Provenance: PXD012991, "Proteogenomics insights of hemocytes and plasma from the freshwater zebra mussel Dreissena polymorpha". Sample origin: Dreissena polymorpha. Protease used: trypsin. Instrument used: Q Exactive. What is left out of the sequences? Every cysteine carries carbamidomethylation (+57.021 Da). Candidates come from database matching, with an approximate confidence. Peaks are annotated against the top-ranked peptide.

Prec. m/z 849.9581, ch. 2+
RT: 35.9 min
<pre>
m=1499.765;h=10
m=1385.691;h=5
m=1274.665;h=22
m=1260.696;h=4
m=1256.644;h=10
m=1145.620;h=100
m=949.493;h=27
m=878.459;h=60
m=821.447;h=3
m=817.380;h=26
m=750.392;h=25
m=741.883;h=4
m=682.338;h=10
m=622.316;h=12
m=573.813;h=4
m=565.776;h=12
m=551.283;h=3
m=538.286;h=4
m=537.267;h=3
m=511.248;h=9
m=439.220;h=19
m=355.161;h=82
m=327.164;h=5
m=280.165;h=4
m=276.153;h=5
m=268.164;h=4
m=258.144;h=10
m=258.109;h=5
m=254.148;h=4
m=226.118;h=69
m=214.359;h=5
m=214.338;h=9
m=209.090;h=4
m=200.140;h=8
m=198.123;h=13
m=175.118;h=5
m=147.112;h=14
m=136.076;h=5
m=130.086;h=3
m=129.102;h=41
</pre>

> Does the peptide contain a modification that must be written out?
The answer is no.

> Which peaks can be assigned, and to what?
147.112	y1
276.153	y2
439.220	y3
538.286	y4
682.338	y6
878.459	y8
949.493	y9
1145.620	y11
1274.665	y12
1499.765	y14
750.392	y14^2+
200.140	b2
821.447	b8
1260.696	b13
129.102	y1-H2O
130.086	y1-NH3
258.144	y2-H2O
1256.644	y12-H2O
1385.691	y13-NH3
741.883	y14-NH3^2+
280.165	b3-NH3
537.267	b5-NH3
198.123	int(PQ-CO)
226.118	int(PQ)
254.148	int(PVG)
258.109	int(QE)
268.164	int(PVA)
355.161	int(PQE)
551.283	int(PQEPV)
622.316	int(PQEPVA)
136.076	Imm-Y

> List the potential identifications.
AKPQEPVAPVGSVYEK
Confidence: almost certain, 99%

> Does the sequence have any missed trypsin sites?
Zero missed sites.

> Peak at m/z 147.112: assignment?
The annotation at m/z 147.112 is y1, which stands for the last residue (K), charge 1+.

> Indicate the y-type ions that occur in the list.
y1, y2, y3, y4, y6, y8, y9, y11, y12 and y14.